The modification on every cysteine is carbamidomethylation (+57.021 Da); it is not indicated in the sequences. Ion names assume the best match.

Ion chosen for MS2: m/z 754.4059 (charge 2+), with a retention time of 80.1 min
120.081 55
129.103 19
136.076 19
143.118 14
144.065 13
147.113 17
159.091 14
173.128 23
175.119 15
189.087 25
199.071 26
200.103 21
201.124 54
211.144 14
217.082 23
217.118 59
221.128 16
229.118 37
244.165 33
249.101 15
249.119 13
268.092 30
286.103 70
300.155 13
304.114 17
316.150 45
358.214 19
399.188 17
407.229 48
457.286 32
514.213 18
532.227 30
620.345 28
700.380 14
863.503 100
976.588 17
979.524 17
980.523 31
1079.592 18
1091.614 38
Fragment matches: y1 at 147.113, y2 at 244.165, y3 at 407.229, y7 at 863.503, y8 at 976.588, y9 at 1091.614, b2 at 217.082, b3 at 304.114, b5 at 532.227, y1-H2O at 129.103, b2-H2O at 199.071, b3-H2O at 286.103, b4-H2O at 399.188, b5-H2O at 514.213, a2 at 189.087, internal-SL-CO at 173.128, internal-SL at 201.124, internal-IP at 211.144, internal-LD at 229.118, internal-SLD at 316.150, internal-PIF at 358.214, internal-PIFVY at 620.345, Imm-F at 120.081, Imm-Y at 136.076
Best candidate: DTSLDIPIFVYPK
Match confidence: 99%
Intensity explained: 70% | Bond coverage: 8 of 12 | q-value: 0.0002 | From protein: NTF2 domain-containing protein (PSYICH_LOCUS7055, A0A9P0G897) | Species: Psylliodes chrysocephalus | Observed mass: 1506.797 Da | Order not fixed by the main ion series: D1-T2, P7-V10

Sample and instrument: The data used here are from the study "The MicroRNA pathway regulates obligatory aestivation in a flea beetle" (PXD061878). Sample from Psylliodes chrysocephalus. Sample conditions: material: whole body, adult females (pool of 4). Digestion protease: trypsin. Tandem mass spectra were obtained on Q Exactive by means of HCD fragmentation.